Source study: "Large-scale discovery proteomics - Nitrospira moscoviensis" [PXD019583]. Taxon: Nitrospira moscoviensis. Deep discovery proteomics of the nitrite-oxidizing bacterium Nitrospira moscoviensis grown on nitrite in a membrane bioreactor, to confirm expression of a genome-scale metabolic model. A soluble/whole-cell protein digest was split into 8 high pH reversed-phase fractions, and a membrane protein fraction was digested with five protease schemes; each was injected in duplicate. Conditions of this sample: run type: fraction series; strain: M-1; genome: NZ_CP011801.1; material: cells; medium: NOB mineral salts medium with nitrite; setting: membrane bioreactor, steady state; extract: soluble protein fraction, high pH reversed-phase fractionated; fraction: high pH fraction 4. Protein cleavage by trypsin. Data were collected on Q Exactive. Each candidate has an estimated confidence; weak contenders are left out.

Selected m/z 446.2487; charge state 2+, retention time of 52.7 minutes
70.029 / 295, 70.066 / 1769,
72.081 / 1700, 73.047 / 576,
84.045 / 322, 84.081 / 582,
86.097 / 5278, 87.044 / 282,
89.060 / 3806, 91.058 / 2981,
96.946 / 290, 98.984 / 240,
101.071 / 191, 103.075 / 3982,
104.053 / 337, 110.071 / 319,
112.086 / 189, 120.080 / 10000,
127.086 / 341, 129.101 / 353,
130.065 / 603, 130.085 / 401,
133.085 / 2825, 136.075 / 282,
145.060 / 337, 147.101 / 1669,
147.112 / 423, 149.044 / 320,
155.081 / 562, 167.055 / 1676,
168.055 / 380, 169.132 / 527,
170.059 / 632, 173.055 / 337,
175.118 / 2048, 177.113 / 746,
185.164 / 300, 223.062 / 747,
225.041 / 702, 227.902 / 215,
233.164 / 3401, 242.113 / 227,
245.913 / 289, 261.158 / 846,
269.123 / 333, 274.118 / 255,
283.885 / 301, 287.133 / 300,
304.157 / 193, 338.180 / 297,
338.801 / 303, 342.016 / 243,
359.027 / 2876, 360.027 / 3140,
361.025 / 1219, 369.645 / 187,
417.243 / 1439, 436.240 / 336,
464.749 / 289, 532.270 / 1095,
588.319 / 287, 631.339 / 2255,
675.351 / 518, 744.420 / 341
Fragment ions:
y(1) +R: 175.12
y(2) +E: 304.16
y(3) +I: 417.24
y(4) +D: 532.27
y(5) +V: 631.34
y(6) +L: 744.42
b(2) +FL: 261.16
y(2)-NH3: 287.13
a(2): 233.16
imm V: 72.08
imm E-H2O: 84.05
imm L/I: 86.10
imm R-NH3: 112.09
imm F: 120.08
Call: FLVDIER
How sure: near certain
Modifications: none; Calculated mass: 890.4862 Da; Precursor error: -3.7 ppm; Share of listed intensity explained: 42%; Bonds covered: 6 of 6; Source protein: Ribosomal RNA large subunit methyltransferase I (rlmI, A0A0K2GG23); Protein positions: 193-199; Protein's organism: Nitrospira moscoviensis; Order taken from the database: none